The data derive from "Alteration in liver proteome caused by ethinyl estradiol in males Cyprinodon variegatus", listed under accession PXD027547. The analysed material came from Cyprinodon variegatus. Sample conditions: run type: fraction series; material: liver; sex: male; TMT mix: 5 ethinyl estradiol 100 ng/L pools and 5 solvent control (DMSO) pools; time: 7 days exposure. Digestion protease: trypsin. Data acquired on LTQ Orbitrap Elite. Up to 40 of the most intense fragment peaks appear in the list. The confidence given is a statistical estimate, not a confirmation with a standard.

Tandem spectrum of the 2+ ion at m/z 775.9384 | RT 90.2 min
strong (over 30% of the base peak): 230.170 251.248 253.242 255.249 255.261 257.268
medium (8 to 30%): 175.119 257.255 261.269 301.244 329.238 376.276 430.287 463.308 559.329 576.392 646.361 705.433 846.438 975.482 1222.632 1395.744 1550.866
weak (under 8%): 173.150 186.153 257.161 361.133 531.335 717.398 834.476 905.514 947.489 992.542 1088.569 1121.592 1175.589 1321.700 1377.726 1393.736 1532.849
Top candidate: (+229.16)-VTESAEELSK(+229.16) - secure
PTMs: a TMT 6/10/11-plex tag on the N-terminus and a TMT 6/10/11-plex tag on K10 | Theoretical neutral mass: 1549.8605 Da | Precursor error: +1.1 ppm | Share of listed intensity explained: 43% | Order taken from the database: none
Matched peaks: tag ion = 230.17, a1 = 301.24, b1 = 329.24, y1 = 376.28, b2 = 430.29, y2 = 463.31, a3 = 531.34, b3 = 559.33, y3 = 576.39, b4 = 646.36, y4 = 705.43, b5 = 717.40, y5 = 834.48, b6 = 846.44, y6 = 905.51, a7 = 947.49, b7 = 975.48, y7 = 992.54, b8 = 1088.57, y8 = 1121.59, b9 = 1175.59, y9 = 1222.63, precursor = 1550.87